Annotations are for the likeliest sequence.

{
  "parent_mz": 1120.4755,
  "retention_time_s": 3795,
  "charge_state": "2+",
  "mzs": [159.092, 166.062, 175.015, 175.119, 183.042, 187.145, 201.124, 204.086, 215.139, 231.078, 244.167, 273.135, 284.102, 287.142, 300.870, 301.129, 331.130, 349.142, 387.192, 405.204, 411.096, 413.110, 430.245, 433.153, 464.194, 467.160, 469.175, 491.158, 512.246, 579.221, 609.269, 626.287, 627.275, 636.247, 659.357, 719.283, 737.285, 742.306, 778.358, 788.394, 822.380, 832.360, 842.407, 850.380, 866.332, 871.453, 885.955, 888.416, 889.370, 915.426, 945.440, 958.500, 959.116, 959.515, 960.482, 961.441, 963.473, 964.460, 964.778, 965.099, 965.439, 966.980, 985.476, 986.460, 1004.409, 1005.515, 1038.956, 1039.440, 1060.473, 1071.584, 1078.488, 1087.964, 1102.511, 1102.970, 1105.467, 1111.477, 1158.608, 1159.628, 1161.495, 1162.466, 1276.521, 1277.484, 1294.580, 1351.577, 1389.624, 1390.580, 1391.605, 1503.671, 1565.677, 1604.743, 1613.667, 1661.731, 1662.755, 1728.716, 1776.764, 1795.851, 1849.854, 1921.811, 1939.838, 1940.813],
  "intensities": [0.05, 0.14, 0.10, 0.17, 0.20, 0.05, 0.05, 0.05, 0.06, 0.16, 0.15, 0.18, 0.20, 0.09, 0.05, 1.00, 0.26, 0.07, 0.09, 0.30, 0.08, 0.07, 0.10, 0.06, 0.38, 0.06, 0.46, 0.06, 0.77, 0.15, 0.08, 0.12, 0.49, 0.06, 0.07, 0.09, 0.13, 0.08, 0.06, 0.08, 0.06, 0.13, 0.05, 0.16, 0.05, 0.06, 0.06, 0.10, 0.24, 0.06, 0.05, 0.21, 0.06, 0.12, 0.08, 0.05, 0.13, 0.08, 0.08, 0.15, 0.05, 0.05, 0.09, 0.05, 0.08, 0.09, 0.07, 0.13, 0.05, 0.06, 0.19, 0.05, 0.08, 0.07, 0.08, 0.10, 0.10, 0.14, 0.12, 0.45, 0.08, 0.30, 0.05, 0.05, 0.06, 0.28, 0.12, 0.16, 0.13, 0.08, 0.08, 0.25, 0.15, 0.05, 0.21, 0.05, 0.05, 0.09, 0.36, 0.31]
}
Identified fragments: y1 +R at 175.119, y4 +SYS at 512.246, y5 +N(+0.98) at 627.275, y6 +D at 742.306, y7 +F at 889.370, y8 +D at 1004.409, y10 +GT at 1162.466, y11 +D at 1277.484, y12 +L at 1390.580, y13 +L at 1503.671, y15 +GT at 1661.731, y16 +N(+0.98) at 1776.764, y17 +Y at 1939.838, y18++ +H at 1038.956, b2 +YH at 301.129, b3 +Y at 464.194, b4 +N(+0.98) at 579.221, b5 +G at 636.247, b6 +T at 737.285, b7 +L at 850.380, b8 +L at 963.473, b9 +D at 1078.488, b12 +GTD at 1351.577, b14 +FD at 1613.667, b15 +N(+0.98) at 1728.716, y5-H2O at 609.269, y17-H2O at 1921.811, b6-H2O at 719.283, b7-H2O at 832.360, b8-H2O at 945.440, b9-H2O at 1060.473, a2 at 273.135, a7 at 822.380, precursor-H2O++ at 1111.477, internal TL-CO at 187.145, internal TL at 215.139
Peptide call: YHYN(+0.98)GTLLDGTDFDN(+0.98)SYSR (almost certain)
Error: +1.0 ppm | Bonds covered: 15 of 18 | Neutral mass: 2238.936 Da

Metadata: The sample was prepared from Cricetulus griseus. Sample details: strain: CHO cells; material: cells; extract: cell surface capture N-glycopeptides (biotin hydrazide, streptavidin, PNGaseF release). The peptides come from proteins digested with trypsin. MS instrument: Q Exactive HF-X.